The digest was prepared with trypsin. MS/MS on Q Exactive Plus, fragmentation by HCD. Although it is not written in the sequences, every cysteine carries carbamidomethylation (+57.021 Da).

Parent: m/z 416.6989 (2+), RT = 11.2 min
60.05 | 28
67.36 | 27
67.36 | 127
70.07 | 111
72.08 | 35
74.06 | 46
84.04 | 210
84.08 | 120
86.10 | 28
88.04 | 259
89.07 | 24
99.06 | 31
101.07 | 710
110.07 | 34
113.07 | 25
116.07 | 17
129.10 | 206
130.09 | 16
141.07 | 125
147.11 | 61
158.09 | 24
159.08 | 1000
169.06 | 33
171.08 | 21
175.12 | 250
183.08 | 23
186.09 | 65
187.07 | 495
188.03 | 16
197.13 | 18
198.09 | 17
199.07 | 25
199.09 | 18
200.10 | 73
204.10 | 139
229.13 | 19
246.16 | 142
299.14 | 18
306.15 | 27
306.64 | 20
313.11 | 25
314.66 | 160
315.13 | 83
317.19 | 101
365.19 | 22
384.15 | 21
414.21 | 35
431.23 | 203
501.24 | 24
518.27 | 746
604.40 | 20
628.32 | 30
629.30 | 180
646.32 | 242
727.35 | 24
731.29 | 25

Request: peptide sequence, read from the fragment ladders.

Converting the precursor at m/z 416.6989 (2+) to neutral mass gives 831.383 Da.

Reading the y ions from the C-terminus, with water plus a proton (19.018) as the start:
y1 175.12: +156.10 = R
y2 246.16: +71.04 = A
y3 317.19: +71.03 = A
y4 431.23: +114.04 = N
y5 518.27: +87.04 = S
y6 646.32: +128.05 = Q
From the end of the y ladder to the whole peptide (MH+): 186.07 = perhaps W, or A + D, or E + G (order unknown)

We read the b series from the N-terminus, starting from a proton (1.007):
b(n) 187.07: +186.06 = perhaps W, or A + D, or E + G (order unknown)
b(n) 315.13: +128.06 = Q

These singly charged ions give only part of the sequence: <gap 186.06>QSNAAR.

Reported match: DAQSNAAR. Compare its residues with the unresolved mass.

186.06 Da is DA, whose residues add up to 186.064.
Peptide mass: 831.383 Da (calculated).

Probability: 99%
Fragment ions: 175.12 y1, 246.16 y2, 317.19 y3, 431.23 y4, 518.27 y5, 646.32 y6, 187.07 b2, 315.13 b3, 158.09 y1-NH3, 229.13 y2-NH3, 414.21 y4-NH3, 501.24 y5-NH3, 628.32 y6-H2O, 629.30 y6-NH3, 314.66 y6-H2O(2+), 169.06 b2-H2O, 384.15 b4-H2O, 88.04 a1, 159.08 a2, 186.09 int. NA, 200.10 int. AQ, 60.05 immonium S, 84.04 immonium Q-NH3, 101.07 immonium Q